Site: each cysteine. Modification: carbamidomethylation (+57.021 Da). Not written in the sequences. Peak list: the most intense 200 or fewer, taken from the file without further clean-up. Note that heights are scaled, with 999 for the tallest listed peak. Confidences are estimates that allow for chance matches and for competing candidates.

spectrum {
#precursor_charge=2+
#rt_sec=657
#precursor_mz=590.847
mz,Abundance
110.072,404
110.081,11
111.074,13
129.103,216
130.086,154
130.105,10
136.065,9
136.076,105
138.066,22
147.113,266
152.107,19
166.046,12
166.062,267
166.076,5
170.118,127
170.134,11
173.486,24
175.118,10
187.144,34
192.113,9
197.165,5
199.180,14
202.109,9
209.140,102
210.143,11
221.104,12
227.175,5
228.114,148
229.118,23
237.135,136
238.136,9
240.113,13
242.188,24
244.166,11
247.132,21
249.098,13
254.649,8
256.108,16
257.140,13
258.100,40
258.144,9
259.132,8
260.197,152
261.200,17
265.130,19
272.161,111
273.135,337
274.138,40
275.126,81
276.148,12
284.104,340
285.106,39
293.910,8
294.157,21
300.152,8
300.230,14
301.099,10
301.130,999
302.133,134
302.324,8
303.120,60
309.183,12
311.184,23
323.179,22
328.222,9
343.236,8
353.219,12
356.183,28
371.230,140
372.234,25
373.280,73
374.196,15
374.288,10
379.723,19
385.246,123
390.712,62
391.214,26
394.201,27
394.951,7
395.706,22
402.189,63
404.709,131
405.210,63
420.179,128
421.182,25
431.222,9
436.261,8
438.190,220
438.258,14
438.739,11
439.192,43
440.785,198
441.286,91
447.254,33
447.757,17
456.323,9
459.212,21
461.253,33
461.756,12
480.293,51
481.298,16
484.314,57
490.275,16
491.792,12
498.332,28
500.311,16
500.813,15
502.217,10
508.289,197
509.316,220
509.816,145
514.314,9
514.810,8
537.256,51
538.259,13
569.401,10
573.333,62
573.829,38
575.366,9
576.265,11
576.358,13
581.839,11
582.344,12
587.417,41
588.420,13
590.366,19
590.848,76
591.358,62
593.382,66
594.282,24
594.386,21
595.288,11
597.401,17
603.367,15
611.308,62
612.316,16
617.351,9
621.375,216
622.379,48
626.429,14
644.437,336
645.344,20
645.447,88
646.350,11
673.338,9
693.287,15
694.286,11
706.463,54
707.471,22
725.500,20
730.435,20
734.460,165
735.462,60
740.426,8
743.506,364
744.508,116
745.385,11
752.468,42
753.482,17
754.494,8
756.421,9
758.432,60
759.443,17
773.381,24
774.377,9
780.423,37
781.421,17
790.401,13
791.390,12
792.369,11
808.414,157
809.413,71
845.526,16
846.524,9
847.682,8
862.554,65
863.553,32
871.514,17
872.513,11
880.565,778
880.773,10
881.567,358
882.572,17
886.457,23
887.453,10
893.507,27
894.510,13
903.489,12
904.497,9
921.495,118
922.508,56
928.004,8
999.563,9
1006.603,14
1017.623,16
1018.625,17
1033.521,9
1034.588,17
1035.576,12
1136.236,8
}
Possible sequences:
- YHHVGK(hib)LLK 90%
Monoisotopic mass: 1179.6764 Da | Explained intensity: 69% | Backbone bonds with an ion: 8 of 8 | Protein match: Membrane-associated progesterone receptor component 1 (Pgrmc1, O55022) | Location: 164-172 | Precursor neutral mass: 1179.679 Da | Order not fixed by the main ion series: none
Ions assigned: 110.07 imm H | 111.07 imm H isotope | 129.10 y1-H2O | 130.09 y1-NH3 | 130.11 y1-H2O isotope | 136.08 imm Y | 147.11 y1 | 199.18 internal LL-CO | 209.14 internal HV-CO | 210.14 internal HV-CO isotope | 227.18 internal LL | 237.14 internal HV | 238.14 internal HV isotope | 242.19 y2-H2O | 244.17 internal GK(hib)-CO | 247.13 internal HH-CO | 260.20 y2 | 261.20 y2 isotope | 272.16 internal GK(hib) | 273.14 a2 | 274.14 a2 isotope | 275.13 internal HH | 294.16 internal HVG | 300.23 internal K(hib)L-CO | 301.13 b2 | 302.13 b2 isotope | 328.22 internal K(hib)L | 371.23 internal VGK(hib) | 372.23 internal VGK(hib) isotope | 373.28 y3 | 374.20 internal HHV | 374.29 y3 isotope | 385.25 internal GK(hib)L | 395.71 b6-H2O²⁺ | 404.71 b6²⁺ | 405.21 b6²⁺ isotope | 420.18 b3-H2O | 421.18 b3-H2O isotope | 438.19 b3 | 439.19 b3 isotope | 440.79 y7²⁺ | 441.29 y7²⁺ isotope | 461.25 b7²⁺ | 461.76 b7²⁺ isotope | 484.31 internal VGK(hib)L | 498.33 internal GK(hib)LL | 508.29 internal HVGK(hib) | 509.32 y8²⁺ | 509.82 y8²⁺ isotope | 537.26 b4 | 538.26 b4 isotope | 569.40 y4-H2O | 576.27 b5-H2O | 581.84 precursor-H2O²⁺ | 582.34 precursor-H2O²⁺ isotope | 587.42 y4 | 588.42 y4 isotope | 590.85 precursor²⁺ | 594.28 b5 | 595.29 b5 isotope | 644.44 y5 | 743.51 y6 | 744.51 y6 isotope | 780.42 a6 | 781.42 a6 isotope | 790.40 b6-H2O | 791.39 b6-NH3 | 808.41 b6 | 809.41 b6 isotope | 880.57 y7 | 881.57 y7 isotope | 882.57 y7 2nd isotope | 893.51 a7 | 894.51 a7 isotope | 903.49 b7-H2O | 904.50 b7-H2O isotope | 921.50 b7 | 1017.62 y8 | 1018.63 y8 isotope | 1034.59 b8

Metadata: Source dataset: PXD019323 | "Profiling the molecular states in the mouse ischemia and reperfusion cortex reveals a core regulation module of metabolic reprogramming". The sample was sourced from Mus musculus. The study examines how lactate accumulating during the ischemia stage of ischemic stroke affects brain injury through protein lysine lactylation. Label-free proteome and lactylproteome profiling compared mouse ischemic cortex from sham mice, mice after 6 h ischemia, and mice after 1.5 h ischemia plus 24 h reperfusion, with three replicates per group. Proteolytic enzyme: trypsin. Spectra were acquired by HCD fragmentation; the instrument was Q Exactive Plus.